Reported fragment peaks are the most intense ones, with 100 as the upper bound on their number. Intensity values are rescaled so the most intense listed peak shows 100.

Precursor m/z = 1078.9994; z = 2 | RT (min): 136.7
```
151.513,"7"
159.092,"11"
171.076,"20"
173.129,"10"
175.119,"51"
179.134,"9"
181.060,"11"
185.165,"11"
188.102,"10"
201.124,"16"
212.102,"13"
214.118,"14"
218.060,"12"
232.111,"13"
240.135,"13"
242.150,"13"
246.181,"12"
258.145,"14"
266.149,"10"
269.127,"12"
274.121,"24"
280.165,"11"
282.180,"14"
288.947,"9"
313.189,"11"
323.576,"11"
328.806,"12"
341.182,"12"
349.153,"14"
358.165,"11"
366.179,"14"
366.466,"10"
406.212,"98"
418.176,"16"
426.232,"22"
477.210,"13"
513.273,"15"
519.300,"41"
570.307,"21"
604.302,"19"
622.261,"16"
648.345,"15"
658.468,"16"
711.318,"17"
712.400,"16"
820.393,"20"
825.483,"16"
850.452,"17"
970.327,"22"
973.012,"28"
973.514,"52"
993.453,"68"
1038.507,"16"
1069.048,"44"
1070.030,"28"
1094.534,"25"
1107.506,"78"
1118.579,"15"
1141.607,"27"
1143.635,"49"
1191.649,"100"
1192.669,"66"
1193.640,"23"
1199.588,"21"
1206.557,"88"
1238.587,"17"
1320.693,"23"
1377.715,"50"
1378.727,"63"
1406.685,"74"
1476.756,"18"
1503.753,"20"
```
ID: LC[Carbamidomethyl]GSGFQSIVNGC[Carbamidomethyl]QEIC[Carbamidomethyl]VK at M+1
How sure: high
Molecular formula: C89H146N26O30S3
Calculated monoisotopic mass: 2154.9860 Da
Backbone bonds with an ion: 11 of 18
Source protein: 3-ketoacyl-CoA thiolase, mitochondrial (ACAA2, P42765)
Species: Homo sapiens
Precursor neutral mass: 2155.984 Da (M+1 peak)
Order not shown by the fragments: L1-C2, G3-S4, G5-F6, S8-I9, G12-Q14, V18-K19
Marked peaks: 246.18 y2, 406.21 y3, 519.30 y4, 648.35 y5, 993.45 y8, 1107.51 y9, 1206.56 y10, 1406.69 y12, 274.12 b2, 418.18 b4, 622.26 b6, 349.15 int GSGF

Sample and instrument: Sample: Homo sapiens. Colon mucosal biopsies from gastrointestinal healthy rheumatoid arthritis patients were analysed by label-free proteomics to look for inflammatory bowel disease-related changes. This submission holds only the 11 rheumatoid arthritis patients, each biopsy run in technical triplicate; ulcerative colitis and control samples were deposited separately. Conditions of this sample: material: colon mucosa biopsy; clinical group: rheumatoid arthritis, gastrointestinal healthy; method: label-free LC-MS/MS, Q Exactive Plus, positive DDA. The protease here was trypsin. The peptide ions were fragmented by HCD.